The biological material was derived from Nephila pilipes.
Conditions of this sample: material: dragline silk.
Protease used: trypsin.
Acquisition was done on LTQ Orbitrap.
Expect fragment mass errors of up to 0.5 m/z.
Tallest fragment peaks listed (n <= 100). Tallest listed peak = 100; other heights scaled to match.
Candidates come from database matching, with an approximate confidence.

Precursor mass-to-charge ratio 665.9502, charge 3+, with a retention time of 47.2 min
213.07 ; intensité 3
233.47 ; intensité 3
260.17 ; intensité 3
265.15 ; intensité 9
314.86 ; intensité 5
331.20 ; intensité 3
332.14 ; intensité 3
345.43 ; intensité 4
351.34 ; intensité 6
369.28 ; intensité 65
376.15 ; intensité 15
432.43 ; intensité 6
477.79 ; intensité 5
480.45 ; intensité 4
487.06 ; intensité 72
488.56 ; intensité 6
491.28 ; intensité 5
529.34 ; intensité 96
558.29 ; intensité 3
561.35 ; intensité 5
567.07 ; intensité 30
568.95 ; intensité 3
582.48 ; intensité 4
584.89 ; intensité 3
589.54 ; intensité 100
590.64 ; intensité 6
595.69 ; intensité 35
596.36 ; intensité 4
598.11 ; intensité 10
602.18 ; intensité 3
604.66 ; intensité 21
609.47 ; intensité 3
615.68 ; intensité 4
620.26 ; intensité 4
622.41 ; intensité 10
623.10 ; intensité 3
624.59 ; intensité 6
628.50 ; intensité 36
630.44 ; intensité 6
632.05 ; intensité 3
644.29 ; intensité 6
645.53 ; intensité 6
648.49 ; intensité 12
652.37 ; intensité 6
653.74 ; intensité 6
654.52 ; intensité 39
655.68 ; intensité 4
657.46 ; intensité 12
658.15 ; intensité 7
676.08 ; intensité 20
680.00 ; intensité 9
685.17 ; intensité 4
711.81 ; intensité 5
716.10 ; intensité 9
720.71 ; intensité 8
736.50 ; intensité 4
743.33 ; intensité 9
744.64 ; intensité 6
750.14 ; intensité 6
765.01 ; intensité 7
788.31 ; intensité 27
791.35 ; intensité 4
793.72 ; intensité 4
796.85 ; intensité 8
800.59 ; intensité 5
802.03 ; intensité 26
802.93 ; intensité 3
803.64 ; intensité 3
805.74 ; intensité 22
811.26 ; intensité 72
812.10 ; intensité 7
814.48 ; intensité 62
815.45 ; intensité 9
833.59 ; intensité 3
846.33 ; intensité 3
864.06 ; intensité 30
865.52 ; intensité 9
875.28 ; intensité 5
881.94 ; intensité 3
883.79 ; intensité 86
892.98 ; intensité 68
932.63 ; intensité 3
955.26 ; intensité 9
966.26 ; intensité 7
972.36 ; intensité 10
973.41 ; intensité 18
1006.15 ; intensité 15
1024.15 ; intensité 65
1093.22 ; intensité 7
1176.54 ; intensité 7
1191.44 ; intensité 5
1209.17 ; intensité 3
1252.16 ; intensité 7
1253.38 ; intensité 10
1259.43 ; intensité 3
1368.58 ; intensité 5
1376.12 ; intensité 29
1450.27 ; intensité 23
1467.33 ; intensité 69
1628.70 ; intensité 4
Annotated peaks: 369.28 -> y3, 529.34 -> y4, 265.15 -> y4++, 628.50 -> y5, 788.31 -> y6, 875.28 -> y7, 972.36 -> y8, 487.06 -> y8++, 567.07 -> y9++, 811.26 -> y14++, 213.07 -> b2, 376.15 -> b3, 491.28 -> b4, 1024.15 -> b9, 561.35 -> b10++, 604.66 -> b11++, 1368.58 -> b12, 1467.33 -> b13, 814.48 -> b14++, 802.03 -> y14-H2O++, 644.29 -> b6-H2O, 846.33 -> b8-H2O, 595.69 -> b11-H2O++, 716.10 -> y12-H2O++ or y12-NH3++, 805.74 -> b14-H2O++ or b14-NH3++
Proposed sequence: LVYN[+0.9840]GNSDC[+57.0215]PSC[+57.0215]VC[+57.0215]PPR (highly likely)
Formula: C81H126N24O29S3
Error: +0.2 ppm
Backbone bonds with an ion: 10 of 16
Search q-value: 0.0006
Organism: Nephila pilipes
Measured neutral mass: 1994.829 Da